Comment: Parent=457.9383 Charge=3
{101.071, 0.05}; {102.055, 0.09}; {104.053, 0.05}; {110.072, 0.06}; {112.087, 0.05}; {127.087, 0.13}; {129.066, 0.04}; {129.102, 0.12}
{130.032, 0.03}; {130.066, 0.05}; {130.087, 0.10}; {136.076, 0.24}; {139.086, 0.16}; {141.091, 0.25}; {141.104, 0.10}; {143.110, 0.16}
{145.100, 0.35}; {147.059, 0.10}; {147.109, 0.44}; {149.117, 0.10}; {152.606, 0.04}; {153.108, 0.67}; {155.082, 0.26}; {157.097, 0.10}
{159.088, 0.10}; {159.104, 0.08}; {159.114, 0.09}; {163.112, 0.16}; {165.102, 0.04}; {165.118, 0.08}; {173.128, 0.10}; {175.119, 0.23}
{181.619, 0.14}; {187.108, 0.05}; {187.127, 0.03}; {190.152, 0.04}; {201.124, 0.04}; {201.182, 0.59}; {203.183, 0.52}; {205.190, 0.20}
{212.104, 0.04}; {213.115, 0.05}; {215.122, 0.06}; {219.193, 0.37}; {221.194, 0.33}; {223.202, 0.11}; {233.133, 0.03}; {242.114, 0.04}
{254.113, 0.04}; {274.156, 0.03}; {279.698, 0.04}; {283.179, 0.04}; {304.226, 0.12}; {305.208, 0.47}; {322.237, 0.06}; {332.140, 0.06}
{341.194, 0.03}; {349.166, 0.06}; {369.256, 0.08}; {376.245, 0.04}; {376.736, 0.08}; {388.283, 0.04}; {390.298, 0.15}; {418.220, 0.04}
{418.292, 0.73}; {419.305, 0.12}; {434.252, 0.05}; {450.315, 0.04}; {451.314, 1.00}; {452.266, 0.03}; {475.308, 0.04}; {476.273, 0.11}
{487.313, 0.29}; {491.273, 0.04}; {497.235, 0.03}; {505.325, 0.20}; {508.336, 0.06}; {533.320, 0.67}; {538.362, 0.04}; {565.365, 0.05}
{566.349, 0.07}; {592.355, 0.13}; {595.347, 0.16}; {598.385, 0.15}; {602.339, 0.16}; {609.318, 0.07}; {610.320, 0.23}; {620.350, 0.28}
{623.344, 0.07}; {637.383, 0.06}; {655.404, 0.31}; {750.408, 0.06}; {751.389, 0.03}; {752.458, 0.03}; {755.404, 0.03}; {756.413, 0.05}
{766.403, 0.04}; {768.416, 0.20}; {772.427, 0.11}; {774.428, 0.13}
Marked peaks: int(SPG) at 242.114, whole tag at 305.208, y4^2 at 376.736, a1 at 390.298, b1 at 418.292, y1 at 451.314, p-NH3^3 at 452.266, a2 at 505.325, b2 at 533.320, a3 at 592.355, y2 at 598.385, b3-H2O at 602.339, b3 at 620.350, y3 at 655.404, y4 at 752.458, b5-H2O at 756.413, b5 at 774.428
Best match: (itraq8)-IDSPGFK(itraq8)
Certainty: 0.99
Close rivals: nothing close
Theoretical neutral mass: 1370.8019 Da
Share of listed intensity explained: 32%
Cleavages seen: 6 of 6
Precursor neutral mass: 1370.793 Da

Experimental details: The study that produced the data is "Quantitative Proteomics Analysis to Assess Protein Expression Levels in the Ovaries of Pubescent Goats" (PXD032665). The sample comes from Capra hircus. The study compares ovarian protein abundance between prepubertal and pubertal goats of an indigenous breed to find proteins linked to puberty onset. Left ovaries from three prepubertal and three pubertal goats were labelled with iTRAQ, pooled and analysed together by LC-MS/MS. Recorded for this sample: strain: Anhui white goat; material: ovary; itraq mix: prepubertal and pubertal ovaries. Proteins were proteolysed with trypsin. The measurements were made on Q Exactive HF.